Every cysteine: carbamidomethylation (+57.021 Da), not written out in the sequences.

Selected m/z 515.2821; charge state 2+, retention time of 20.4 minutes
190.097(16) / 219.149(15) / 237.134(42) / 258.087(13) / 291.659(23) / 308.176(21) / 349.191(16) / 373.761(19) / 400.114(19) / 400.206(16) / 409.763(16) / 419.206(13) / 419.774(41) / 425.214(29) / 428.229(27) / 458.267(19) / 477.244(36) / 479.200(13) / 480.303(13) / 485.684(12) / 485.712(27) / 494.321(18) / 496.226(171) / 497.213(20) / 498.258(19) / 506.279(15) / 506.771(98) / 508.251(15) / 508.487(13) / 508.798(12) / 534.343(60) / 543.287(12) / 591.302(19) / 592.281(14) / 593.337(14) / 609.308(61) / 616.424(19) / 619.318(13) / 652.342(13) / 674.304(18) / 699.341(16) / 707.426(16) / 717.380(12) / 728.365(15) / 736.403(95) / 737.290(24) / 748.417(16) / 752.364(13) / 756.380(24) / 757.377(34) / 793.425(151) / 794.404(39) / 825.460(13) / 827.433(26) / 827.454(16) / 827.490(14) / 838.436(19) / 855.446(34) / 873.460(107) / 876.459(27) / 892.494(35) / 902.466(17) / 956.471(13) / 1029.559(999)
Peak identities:
m/z 428.229: b7++
m/z 479.200: b4-NH3
m/z 496.226: b4
m/z 506.279: p-H2O++
m/z 506.771: p-NH3++
m/z 534.343: y4
m/z 591.302: b5-H2O
m/z 592.281: b5-NH3
m/z 609.308: b5
m/z 736.403: y6
m/z 756.380: b6
m/z 827.454: a7
m/z 838.436: b7-NH3
m/z 855.446: b7
m/z 873.460: y7
m/z 1029.559: p
Proposed peptides:
1) RHSDLFVR (confidence 99%)
Modifications: none | Formula: C45H72N16O12 | Matched intensity: 62% | Bonds covered: 6 of 7 | Order taken from the database: S3-D4

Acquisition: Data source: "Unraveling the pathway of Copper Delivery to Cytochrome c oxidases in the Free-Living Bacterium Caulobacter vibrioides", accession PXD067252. Taxonomy: Caulobacter vibrioides NA1000. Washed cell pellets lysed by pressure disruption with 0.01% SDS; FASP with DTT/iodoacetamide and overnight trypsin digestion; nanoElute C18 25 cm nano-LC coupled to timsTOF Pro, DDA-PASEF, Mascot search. Conditions of this sample: strain: NA1000; material: whole cells. Cleaved with trypsin. The peptides were measured on timsTOF Pro.